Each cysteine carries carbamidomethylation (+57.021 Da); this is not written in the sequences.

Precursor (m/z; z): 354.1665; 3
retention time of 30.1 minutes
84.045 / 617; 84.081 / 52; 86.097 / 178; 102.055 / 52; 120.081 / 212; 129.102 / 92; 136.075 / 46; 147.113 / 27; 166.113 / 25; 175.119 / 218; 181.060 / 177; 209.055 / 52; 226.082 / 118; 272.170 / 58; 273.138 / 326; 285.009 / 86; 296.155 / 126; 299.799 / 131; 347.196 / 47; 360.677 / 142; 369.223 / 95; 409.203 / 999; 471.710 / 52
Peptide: ENPEMERR
Confidence in the match: 99%
Alternative assignments: none
Mods: none | Calculated monoisotopic mass: 1059.4767 Da | Explained intensity: 67% | Source protein: Phosphoribosylformylglycinamidine synthase (purL, Q88P16) | Location: 471-478 | Organism: Pseudomonas putida
Peak labels: 409.20 = y6++, 84.05 = E-H2O immonium, 273.14 = y6+++, 175.12 = y1+, 360.68 = y5++, 296.16 = y4++, 226.08 = b2-H2O+, 102.06 = a1+, 166.11 = y2++

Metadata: The biological material was derived from Pseudomonas putida KT2440. Proteins were subjected to digestion with trypsin. The experiment used LTQ Orbitrap XL as its mass spectrometer.